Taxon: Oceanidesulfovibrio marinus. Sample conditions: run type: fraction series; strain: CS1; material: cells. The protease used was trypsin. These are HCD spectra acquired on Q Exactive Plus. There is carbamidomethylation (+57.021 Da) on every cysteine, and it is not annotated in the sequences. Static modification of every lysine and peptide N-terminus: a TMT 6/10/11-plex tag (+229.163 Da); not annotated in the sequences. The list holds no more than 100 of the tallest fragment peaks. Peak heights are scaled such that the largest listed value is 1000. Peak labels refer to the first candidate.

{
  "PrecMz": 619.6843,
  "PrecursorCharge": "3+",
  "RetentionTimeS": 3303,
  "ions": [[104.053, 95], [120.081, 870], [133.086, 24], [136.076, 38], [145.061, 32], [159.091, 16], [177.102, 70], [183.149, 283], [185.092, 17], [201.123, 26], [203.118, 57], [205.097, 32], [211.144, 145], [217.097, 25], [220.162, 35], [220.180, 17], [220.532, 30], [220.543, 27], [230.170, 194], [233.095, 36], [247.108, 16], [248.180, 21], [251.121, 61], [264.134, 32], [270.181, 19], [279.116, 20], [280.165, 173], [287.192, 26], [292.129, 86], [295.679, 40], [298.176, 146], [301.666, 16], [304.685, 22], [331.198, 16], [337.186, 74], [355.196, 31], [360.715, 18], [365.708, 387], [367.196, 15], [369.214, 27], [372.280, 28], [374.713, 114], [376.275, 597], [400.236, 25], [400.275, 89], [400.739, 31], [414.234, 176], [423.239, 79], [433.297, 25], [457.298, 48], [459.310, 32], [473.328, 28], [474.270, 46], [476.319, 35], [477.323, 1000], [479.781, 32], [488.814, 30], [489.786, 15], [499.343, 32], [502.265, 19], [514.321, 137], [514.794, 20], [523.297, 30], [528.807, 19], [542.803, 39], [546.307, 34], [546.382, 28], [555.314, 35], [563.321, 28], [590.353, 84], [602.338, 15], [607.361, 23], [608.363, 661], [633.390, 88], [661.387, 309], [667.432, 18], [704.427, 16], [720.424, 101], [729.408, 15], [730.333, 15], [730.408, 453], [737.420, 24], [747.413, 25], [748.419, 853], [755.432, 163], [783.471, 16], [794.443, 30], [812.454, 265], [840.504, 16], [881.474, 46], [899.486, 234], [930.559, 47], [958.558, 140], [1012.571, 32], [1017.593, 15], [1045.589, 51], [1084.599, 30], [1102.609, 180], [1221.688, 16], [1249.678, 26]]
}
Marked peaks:
y1 376.28
y2 477.32
y3 608.36
y3^2 304.69
y4 755.43
y5 812.45
y6 899.49
y7 1012.57
y8^2 555.31
b1 287.19
b2 400.28
b3 457.30
b4 514.32
b5 661.39
b6 748.42
b8 958.56
b9 1045.59
b10 1102.61
b11 1249.68
y2-H2O 459.31
y3-H2O 590.35
y3-H2O^2 295.68
y4-H2O 737.42
y4-H2O^2 369.21
y5-H2O 794.44
y6-H2O 881.47
y8-H2O^2 546.31
b6-H2O 730.41
b10-H2O 1084.60
a2 372.28
a5 633.39
a6 720.42
a8 930.56
a9 1017.59
a11 1221.69
internal SG 145.06
internal GF-CO 177.10
internal PL-CO 183.15
internal SP 185.09
internal LS 201.12
internal GF 205.10
internal PL 211.14
internal MT 233.10
internal FM-CO 251.12
internal FM 279.12
internal SPL-H2O 280.17
internal GFS 292.13
internal SPL 298.18
internal PLSG 355.20
internal PLSGF 502.27
M immonium 104.05
F immonium 120.08
whole tag 230.17
Proposed peptides:
- GIGGFSPLSGFMTK - 99%
Modified residues: only the fixed ones
Molecular formula: C80[13C]8H139N17[15N]2O22S
Theoretical neutral mass: 1856.0272 Da
Precursor error: +2.1 ppm
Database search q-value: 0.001
Source protein: sulfate adenylyltransferase (sat, A0A6P1ZKR7)
Residues: 50-63
Organism: Oceanidesulfovibrio marinus
Measured neutral mass: 1856.031 Da
Specificity: one end was not made by the enzyme